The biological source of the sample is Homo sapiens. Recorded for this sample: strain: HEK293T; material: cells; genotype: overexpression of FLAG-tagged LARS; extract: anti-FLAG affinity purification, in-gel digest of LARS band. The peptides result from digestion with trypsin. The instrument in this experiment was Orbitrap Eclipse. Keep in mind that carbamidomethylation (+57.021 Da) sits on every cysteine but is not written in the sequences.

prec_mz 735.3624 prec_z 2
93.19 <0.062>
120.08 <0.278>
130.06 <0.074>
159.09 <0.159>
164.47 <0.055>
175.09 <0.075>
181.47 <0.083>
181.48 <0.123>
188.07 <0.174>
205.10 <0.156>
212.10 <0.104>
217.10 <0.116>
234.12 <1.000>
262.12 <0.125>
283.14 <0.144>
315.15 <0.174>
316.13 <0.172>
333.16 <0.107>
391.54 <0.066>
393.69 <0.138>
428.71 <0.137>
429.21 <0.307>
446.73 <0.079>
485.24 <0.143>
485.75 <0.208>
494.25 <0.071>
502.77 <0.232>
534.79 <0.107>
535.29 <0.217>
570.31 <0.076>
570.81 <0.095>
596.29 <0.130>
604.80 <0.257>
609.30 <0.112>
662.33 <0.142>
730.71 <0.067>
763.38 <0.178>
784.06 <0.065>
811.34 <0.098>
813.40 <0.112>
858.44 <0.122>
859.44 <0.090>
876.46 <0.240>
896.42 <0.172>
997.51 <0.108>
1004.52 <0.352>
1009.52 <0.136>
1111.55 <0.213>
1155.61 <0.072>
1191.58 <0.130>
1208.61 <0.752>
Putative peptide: NFPNAIEHTLQW
Match probability: 0.99
Modified residues: none
Monoisotopic mass: 1468.7099 Da
Error: +0.2 ppm
Cleavages seen: 6 of 11
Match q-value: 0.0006
Taxon: Homo sapiens
Stretches of unproven order: N1-F2, A5-I6, E7-L10
What each peak is: {"y1": 205.10, "y2": 333.16, "y6": 813.40, "y8": 997.51, "y9": 1111.55, "y10": 1208.61, "y10^2+": 604.80, "b2": 262.12, "y2-H2O": 315.15, "y2-NH3": 316.13, "y3-NH3": 429.21, "y10-NH3": 1191.58, "y10-NH3^2+": 596.29, "a2": 234.12, "internal PN": 212.10, "internal PNA": 283.14, "internal PNAIEH": 662.33, "Imm-F": 120.08, "Imm-W": 159.09}